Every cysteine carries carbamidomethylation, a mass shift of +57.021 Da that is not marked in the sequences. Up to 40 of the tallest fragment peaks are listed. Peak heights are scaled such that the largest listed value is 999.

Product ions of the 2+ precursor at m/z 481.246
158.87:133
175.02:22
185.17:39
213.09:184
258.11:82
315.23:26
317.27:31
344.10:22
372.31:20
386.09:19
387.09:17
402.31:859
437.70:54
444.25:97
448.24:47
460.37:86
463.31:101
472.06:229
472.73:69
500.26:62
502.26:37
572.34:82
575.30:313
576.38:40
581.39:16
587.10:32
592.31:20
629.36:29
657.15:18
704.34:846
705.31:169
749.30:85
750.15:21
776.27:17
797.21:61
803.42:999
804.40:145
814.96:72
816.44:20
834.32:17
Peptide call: SAVEDE[Methyl]GLK, probability 90%
Modifications: methylation on E6
Chemical formula: C40H68N10O17
Bonds covered: 6 of 8
Source protein: Heat shock 70 kDa protein 1A (HSPA1A, P0DMV8)
Order not shown by the fragments: G7-K9
Fragment assignments: b3 258.11, y3 317.27, y7 2+ 402.31, y8 2+ 437.70, y4 460.37, precursor-H2O 2+ 472.06, b5 502.26, y5 575.30, y5 M+1 576.38, y6 704.34, y6 M+1 705.31, y7 803.42, y7 M+1 804.40

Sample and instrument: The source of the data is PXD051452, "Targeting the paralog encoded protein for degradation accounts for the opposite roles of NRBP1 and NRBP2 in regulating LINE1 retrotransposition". Biological source: Homo sapiens. The sample: strain: MCF-7; material: cells; extract: immunoprecipitate, in-gel trypsin digest. Enzymatic digestion was performed using trypsin. Fragment masses are of low resolution, good to about 0.5 m/z.